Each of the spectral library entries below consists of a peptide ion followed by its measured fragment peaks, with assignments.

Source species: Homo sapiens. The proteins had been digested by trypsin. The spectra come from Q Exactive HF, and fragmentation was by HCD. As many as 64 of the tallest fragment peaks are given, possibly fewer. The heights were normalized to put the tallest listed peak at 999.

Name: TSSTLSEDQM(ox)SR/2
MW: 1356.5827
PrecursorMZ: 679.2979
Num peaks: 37
94.01 61
97.65 65
108.41 64
116.07 134
118.05 64
143.08 101
144.35 67
161.09 357 a2
171.08 269 b2-H2O
175.12 134 y1
189.09 424 b2
203.18 81
215.57 452
258.11 222 b3-H2O
284.16 140
315.20 157
341.14 159
359.15 282 b4-H2O
462.25 76
537.24 135 y4
588.28 112
652.27 235 y5
717.32 81 y6-CH4SO
781.31 179 y6
804.35 578
826.90 78
868.34 999 y7
914.81 70
917.43 228 y8-CH4SO
918.44 87
981.42 242 y8
1016.57 84
1018.48 109
1041.59 75
1082.48 119 y9
1105.50 112 y10-CH4SO
1169.50 148 y10
Probability correct: 99%

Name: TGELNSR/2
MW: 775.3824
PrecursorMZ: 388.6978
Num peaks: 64
56.05 109
56.58 24
66.58 25
70.07 159
72.08 84
74.06 673 a1
84.05 166 immonium E-H2O
84.08 453
86.10 814 immonium L/I
87.06 28 immonium N
91.85 23
101.07 36
101.11 33
102.06 166 immonium E
110.07 32
112.09 44 immonium R-NH3
113.07 28
129.10 488
130.05 37
130.09 247
131.08 217 a2
131.12 225
141.07 46 b2-H2O
145.10 35
147.11 999
158.09 45 y1-NH3
159.08 339 b2
171.08 39
175.12 181 y1
187.07 102
195.96 27
197.13 53
202.08 32
215.14 301
215.61 170
225.12 217
240.13 81
242.15 506
242.18 32
243.13 197
244.17 73
257.16 58
258.03 28
258.14 273
260.20 29
262.15 74 y2
270.11 31 b3-H2O
270.53 24
274.19 130
275.17 140
276.16 237
286.14 40
288.12 88 b3
353.22 73
359.17 32 y3-NH3
376.19 204 y3
402.25 44
489.28 345 y4
533.27 42
560.32 57
618.32 116 y5
675.34 96 y6
676.35 42
678.52 33
Probability correct: 99%

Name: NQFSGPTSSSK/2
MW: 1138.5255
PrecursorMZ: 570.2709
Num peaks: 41
84.04 327 immonium Q-NH3
84.08 633 immonium K-NH3
85.03 444
86.10 969
87.06 632 a1
88.04 222
97.03 201
101.07 283 immonium Q
107.63 198
115.05 225
120.08 505 immonium F
127.04 188
129.10 911 y1-H2O
130.09 433 y1-NH3
130.30 191
132.08 938
136.08 497
138.06 213
145.05 229
147.11 838 y1
173.13 571
175.12 302
201.12 276
215.18 959
215.21 387
226.08 578 b2-NH3
243.11 976 b2
260.20 199
311.10 212
321.18 269 y3
325.19 215
347.19 383
372.12 220
506.30 573
511.23 274
574.32 317
606.31 501 y6
663.33 512 y7
750.36 799 y8
890.43 257
897.42 999 y9
Probability correct: 99%